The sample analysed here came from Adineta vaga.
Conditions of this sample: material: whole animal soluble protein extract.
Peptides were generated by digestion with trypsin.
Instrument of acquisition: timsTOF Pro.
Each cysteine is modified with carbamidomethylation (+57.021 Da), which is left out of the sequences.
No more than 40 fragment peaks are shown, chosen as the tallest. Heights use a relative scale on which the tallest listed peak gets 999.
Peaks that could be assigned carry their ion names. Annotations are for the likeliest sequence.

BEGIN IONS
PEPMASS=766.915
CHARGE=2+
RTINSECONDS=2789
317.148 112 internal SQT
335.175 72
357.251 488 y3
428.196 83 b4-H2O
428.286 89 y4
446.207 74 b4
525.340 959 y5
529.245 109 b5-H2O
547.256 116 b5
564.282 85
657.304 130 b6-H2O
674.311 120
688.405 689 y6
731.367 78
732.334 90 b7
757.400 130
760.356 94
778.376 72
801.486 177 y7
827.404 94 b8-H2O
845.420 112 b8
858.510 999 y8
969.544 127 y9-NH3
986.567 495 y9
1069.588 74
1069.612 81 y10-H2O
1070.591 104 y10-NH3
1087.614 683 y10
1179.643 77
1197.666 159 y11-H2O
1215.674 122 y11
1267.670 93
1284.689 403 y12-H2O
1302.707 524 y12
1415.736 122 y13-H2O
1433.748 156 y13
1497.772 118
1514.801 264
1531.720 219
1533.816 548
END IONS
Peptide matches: {"VMSQTQGLYPAPLK": "99%"}
Elemental formula: C69H113N17O20S | Explained intensity: 78% | Neutral mass: 1531.815 Da